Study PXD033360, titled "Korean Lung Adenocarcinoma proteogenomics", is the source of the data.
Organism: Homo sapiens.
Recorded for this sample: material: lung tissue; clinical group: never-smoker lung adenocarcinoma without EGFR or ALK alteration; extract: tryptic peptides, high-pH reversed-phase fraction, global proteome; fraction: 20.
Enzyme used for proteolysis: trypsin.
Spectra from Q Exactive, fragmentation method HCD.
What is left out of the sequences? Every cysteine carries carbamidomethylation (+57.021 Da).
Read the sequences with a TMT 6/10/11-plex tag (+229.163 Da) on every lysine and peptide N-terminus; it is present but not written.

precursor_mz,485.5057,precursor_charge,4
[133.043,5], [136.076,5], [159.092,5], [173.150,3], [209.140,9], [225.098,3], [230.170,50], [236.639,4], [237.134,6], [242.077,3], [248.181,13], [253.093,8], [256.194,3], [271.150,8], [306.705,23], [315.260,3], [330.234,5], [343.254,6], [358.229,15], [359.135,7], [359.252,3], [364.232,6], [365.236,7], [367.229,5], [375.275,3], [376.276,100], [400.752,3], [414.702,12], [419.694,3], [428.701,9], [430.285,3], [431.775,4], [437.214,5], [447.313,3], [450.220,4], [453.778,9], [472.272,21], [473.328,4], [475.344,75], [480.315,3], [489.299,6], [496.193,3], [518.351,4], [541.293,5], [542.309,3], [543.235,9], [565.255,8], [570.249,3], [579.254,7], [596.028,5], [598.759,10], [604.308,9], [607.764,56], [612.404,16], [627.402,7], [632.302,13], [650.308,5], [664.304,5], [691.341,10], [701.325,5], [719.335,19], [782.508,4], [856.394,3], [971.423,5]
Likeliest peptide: QNCSHDWGIHVK (99%)
Modifications: only the fixed ones; Mass error: +0.1 ppm; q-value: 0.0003; Protein: Antiviral innate immune response receptor RIG-I (RIGI, O95786); Position in protein: 867-878; Order taken from the database: none
Peak labels:
m/z 133.043: imm(C(cam))
m/z 159.092: imm(W)
m/z 209.140: int(HV-CO)
m/z 225.098: int(SH)
m/z 230.170: cleaved tag
m/z 237.134: int(HV)
m/z 253.093: int(HD)
m/z 306.705: y3++
m/z 330.234: a1+
m/z 358.229: b1+
m/z 359.135: int(DWG)
m/z 359.252: y1-NH3+
m/z 376.276: y1+
m/z 419.694: b5-H2O++
m/z 428.701: b5++
m/z 472.272: b2+
m/z 475.344: y2+
m/z 496.193: int(HDWG)
m/z 542.309: y7++
m/z 570.249: b7-H2O++
m/z 579.254: b7++
m/z 598.759: b8-H2O++
m/z 604.308: a3+
m/z 607.764: b8++
m/z 612.404: y3+
m/z 632.302: b3+
m/z 664.304: b9++
m/z 691.341: a4+
m/z 701.325: b4-H2O+
m/z 719.335: b4+
m/z 782.508: y5+
m/z 856.394: b5+
m/z 971.423: b6+